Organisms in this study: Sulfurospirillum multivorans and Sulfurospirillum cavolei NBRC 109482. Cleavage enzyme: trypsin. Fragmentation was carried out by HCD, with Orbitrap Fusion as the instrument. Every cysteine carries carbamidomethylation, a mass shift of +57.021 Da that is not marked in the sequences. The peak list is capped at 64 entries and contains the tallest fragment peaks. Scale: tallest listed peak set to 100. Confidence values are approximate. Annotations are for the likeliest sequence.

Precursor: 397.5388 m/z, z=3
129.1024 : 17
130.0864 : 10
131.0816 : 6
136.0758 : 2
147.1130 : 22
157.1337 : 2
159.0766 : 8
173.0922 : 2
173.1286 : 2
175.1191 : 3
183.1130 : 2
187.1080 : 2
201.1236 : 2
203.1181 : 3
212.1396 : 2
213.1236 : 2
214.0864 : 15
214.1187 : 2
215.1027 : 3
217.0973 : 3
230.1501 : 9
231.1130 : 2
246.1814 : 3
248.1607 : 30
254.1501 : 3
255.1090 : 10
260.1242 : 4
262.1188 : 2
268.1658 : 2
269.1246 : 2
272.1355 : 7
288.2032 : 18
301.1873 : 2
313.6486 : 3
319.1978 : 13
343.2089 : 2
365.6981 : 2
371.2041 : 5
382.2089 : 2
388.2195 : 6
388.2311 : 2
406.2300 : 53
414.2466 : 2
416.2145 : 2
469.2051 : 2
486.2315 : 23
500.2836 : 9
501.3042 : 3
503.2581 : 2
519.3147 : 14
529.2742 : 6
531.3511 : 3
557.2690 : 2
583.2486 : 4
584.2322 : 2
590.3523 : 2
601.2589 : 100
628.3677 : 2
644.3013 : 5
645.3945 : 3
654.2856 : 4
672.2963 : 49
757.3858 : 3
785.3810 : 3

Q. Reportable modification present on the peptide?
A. No modifications to list.

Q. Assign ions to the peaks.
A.
147.1130 y(1) +K
248.1607 y(2) +T
319.1978 y(3) +A
406.2300 y(4) +S
519.3147 y(5) +L
590.3523 y(6) +A
272.1355 b(2) +DR
371.2041 b(3) +V
486.2315 b(4) +D
601.2589 b(5) +D
672.2963 b(6) +A
785.3810 b(7) +L
129.1024 y(1)-H2O
130.0864 y(1)-NH3
230.1501 y(2)-H2O
301.1873 y(3)-H2O
388.2195 y(4)-H2O
501.3042 y(5)-H2O
255.1090 b(2)-NH3
469.2051 b(4)-NH3
583.2486 b(5)-H2O
584.2322 b(5)-NH3
654.2856 b(6)-H2O
343.2089 a(3)
644.3013 a(6)
757.3858 a(7)
131.0816 int(SA-CO)
159.0766 int(SA)
173.0922 int(AT)
173.1286 int(LS-CO)
183.1130 int(LS-H2O)
187.1080 int(VD-CO)
201.1236 int(LS)
215.1027 int(VD)
260.1242 int(SAT)

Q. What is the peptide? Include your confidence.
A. DRVDDALSATK
Confidence in the match: confident

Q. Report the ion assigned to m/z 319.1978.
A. The ion observed at m/z 319.1978 is y(3). It represents the last 3 residues (ATK), charge 1+.

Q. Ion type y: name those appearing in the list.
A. y1, y2, y3, y4, y5 and y6.